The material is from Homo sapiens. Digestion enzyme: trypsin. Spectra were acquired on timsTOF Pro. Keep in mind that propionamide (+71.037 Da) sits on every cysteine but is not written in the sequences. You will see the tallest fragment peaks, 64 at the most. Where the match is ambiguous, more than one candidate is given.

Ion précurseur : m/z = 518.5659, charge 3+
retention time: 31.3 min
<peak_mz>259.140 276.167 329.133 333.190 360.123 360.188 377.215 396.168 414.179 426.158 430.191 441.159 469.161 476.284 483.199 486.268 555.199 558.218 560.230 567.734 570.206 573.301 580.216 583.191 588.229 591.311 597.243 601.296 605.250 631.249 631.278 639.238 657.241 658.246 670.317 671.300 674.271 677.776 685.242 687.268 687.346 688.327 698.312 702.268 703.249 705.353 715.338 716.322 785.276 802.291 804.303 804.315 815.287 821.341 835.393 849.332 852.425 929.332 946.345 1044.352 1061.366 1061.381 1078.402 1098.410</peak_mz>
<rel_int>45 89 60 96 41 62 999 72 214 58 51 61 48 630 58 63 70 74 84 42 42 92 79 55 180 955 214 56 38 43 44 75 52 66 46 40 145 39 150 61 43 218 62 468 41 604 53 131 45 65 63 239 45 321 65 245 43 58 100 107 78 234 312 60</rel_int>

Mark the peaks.
y2 +TR at 276.17; y3 +T at 377.22; y4 +V at 476.28; y5 +D at 591.31; y6 +N at 705.35; y7 +F at 852.43; b3 +FEH at 414.18; b4 +C at 588.23; b5 +N at 702.27; b6 +F at 849.33; b8 +ND at 1078.40; y2-NH3 at 259.14; y3-NH3 at 360.19; y5-H2O at 573.30; y6-H2O at 687.35; y6-NH3 at 688.33; y7-NH3 at 835.39; b3-H2O at 396.17; b5-NH3 at 685.24; b7-NH3 at 946.35; b8-NH3 at 1061.38; b10-NH3 2+ at 631.25; a4 at 560.23; a5 at 674.27; a6 at 821.34; internal HCN at 426.16; internal NDVT at 430.19; internal EHC at 441.16; internal EHCN at 555.20

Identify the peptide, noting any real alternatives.
1) FEHCNFNDVTTR [high, 99%]

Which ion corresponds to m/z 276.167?
Peak at m/z 276.167, assigned y2: the last 2 residues (TR), charge 1+.